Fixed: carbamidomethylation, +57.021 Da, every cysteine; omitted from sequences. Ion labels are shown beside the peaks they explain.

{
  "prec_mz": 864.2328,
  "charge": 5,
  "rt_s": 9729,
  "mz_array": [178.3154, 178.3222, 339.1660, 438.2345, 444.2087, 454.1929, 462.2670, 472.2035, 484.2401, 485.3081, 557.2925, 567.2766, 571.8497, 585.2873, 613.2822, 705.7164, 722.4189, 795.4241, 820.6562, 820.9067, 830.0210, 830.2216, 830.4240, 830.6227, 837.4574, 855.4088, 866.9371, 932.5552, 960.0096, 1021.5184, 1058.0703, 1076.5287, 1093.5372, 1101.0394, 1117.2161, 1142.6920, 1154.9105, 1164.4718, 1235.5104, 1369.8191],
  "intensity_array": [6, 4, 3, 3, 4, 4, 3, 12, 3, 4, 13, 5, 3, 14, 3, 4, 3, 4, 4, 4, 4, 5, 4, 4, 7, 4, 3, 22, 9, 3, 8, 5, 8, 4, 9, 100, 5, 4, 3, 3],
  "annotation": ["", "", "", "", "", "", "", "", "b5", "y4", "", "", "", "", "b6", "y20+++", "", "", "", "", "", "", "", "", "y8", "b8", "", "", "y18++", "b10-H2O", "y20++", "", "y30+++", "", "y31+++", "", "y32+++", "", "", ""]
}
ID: GDPTLEELLAGCYRPQSAEDPVGALQHAYDLLGASHPLQK, about even, 60%
Likely interfering peptide: LDEGGLPLPIFISSIR (2+, m/z 863.99): y4 462.2670, b5 472.2035, b6 585.2873, y6 722.4189, b8 795.4241, y8 932.5552, y10 1142.6920, y13 1369.8191

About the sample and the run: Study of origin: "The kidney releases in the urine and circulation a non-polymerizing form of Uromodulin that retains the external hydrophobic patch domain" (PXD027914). Sample conditions: organism: Homo sapiens; method: Orbitrap Fusion Lumos, trypsin digest, EThcD. Peptides were generated by digestion with trypsin. For these spectra the fragmentation method was HCD.